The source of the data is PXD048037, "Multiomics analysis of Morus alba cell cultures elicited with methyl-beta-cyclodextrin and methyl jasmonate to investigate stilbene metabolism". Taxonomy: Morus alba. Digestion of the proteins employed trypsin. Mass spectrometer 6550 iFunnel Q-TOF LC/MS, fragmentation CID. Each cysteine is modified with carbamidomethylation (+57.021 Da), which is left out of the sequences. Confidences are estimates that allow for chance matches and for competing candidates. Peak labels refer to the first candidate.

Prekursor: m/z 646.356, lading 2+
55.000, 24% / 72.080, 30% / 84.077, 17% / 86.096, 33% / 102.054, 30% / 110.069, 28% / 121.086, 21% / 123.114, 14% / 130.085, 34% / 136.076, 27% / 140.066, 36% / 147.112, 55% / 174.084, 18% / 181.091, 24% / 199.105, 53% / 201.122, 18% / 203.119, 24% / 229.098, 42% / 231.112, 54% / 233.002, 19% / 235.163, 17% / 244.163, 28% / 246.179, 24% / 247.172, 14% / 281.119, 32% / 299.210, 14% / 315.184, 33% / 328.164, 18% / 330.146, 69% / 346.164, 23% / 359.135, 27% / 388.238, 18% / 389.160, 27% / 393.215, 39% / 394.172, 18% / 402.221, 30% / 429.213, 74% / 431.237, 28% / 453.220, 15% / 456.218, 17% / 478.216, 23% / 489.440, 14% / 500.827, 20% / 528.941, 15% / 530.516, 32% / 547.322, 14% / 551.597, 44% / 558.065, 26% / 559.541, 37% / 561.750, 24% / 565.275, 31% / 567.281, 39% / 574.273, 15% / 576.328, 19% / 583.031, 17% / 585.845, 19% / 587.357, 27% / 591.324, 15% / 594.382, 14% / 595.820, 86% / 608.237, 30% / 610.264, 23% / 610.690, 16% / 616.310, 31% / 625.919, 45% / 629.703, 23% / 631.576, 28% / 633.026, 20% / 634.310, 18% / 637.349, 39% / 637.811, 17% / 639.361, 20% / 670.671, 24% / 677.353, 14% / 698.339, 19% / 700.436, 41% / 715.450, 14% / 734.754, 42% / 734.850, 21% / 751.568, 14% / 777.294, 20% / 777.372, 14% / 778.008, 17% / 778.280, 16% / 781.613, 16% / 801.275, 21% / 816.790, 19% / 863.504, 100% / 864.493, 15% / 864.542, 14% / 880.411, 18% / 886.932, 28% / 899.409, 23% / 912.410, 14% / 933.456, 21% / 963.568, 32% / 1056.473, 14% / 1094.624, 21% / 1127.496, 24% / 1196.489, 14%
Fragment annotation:
- y1, 147.112
- y2, 246.179
- y5, 587.357
- y6, 700.436
- y7, 863.504
- b2, 199.105
- b3, 330.146
- b4, 429.213
- b8, 933.456
- y1-NH3, 130.085
- b5-H2O, 574.273
- parent-H2O^2, 637.349
- Imm-V, 72.080
- Imm-L/I, 86.096
- Imm-Y, 136.076
Assignment: TPMVYLNNIVK (very high)
Mods: none
Elemental formula: C59H98N14O16S
Backbone bonds with an ion: 8 of 10
Measured neutral mass: 1290.697 Da